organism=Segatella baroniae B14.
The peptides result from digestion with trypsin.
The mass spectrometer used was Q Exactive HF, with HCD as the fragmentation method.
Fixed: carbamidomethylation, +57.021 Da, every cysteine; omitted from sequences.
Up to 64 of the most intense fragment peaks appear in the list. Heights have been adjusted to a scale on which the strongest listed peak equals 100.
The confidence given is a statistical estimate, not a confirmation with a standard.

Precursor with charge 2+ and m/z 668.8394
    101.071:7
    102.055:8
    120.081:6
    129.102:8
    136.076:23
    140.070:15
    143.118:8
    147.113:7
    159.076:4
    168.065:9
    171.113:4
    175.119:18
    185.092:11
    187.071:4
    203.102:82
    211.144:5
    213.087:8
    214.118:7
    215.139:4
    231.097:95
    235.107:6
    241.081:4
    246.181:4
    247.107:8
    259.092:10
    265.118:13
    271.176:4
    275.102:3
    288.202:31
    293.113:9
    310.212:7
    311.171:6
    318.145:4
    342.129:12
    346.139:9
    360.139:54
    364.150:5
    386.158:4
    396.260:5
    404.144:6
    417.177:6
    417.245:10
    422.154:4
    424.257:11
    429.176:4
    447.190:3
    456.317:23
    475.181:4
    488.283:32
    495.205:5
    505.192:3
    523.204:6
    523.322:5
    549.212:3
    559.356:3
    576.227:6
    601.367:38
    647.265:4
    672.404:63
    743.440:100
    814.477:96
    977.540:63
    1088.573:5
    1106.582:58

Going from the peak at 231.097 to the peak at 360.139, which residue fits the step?
The gap comes to 129.042. The residue that fits is glutamate (E), residue mass 129.043.

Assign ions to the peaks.
175.119 → y1 +R
288.202 → y2 +L
417.245 → y3 +E
488.283 → y4 +A
601.367 → y5 +L
672.404 → y6 +A
743.440 → y7 +A
814.477 → y8 +A
977.540 → y9 +Y
1106.582 → y10 +E
231.097 → b2 +TE
360.139 → b3 +E
523.204 → b4 +Y
271.176 → y2-NH3
1088.573 → y10-H2O
213.087 → b2-H2O
342.129 → b3-H2O
505.192 → b4-H2O
576.227 → b5-H2O
647.265 → b6-H2O
203.102 → a2
495.205 → a4
214.118 → AAA internal
235.107 → YA internal
241.081 → EE-H2O internal
259.092 → EE internal
265.118 → EY-CO internal
275.102 → EY-H2O internal
293.113 → EY internal
346.139 → EYA-H2O internal
364.150 → EYA internal
404.144 → EEY-H2O internal
422.154 → EEY internal
102.055 → imm. E
136.076 → imm. Y

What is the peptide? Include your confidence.
TEEYAAALAELR
ID confidence: 0.99

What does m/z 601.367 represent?
For m/z 601.367, the assignment is y5: the last 5 residues (LAELR), charge 1+.